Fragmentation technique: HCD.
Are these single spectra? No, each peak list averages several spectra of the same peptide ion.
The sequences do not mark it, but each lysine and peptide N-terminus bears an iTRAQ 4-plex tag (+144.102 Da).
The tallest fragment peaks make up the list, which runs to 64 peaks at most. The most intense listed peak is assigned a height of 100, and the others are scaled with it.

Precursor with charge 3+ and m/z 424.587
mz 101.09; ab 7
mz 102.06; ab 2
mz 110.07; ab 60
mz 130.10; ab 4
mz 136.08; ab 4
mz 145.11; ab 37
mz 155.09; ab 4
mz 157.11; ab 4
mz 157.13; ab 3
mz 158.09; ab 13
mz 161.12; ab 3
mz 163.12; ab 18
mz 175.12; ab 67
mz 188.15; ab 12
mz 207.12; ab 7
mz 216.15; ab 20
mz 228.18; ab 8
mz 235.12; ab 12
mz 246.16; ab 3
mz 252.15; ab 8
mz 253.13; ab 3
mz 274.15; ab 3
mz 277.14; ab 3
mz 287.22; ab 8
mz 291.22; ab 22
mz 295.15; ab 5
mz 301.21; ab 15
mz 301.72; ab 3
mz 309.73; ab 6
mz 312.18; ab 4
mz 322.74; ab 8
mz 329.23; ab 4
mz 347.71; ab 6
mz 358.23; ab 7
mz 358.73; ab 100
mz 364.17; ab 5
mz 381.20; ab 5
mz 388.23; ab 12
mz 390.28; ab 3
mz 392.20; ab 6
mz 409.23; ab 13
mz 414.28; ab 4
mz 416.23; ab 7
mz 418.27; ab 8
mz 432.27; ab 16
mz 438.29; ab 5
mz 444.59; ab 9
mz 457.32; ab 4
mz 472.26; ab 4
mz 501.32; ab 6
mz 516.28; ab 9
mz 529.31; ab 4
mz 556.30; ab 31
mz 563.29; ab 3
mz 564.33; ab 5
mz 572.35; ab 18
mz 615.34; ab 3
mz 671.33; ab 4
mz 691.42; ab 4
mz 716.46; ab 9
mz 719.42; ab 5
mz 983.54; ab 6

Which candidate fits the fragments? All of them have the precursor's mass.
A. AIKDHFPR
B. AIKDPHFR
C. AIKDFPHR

C, peptide AIKDFPHR.

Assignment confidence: 99%
Peak identities:
- y_1, 175.12
- y_2, 312.18
- y_3, 409.23
- y_4, 556.30
- y_5, 671.33
- y_6²⁺, 472.26
- b_1, 216.15
- b_2, 329.23
- b_4, 716.46
- b_4²⁺, 358.73
- b_5²⁺, 432.27
- y_1-H2O, 157.11
- y_1-NH3, 158.09
- y_2-NH3, 295.15
- y_3-NH3, 392.20
- a_1, 188.15
- internal-PH-CO, 207.12
- internal-PH, 235.12
- internal-KD, 388.23
- internal-IKD, 501.32
- immonium H, 110.07
- cleaved tag, 145.11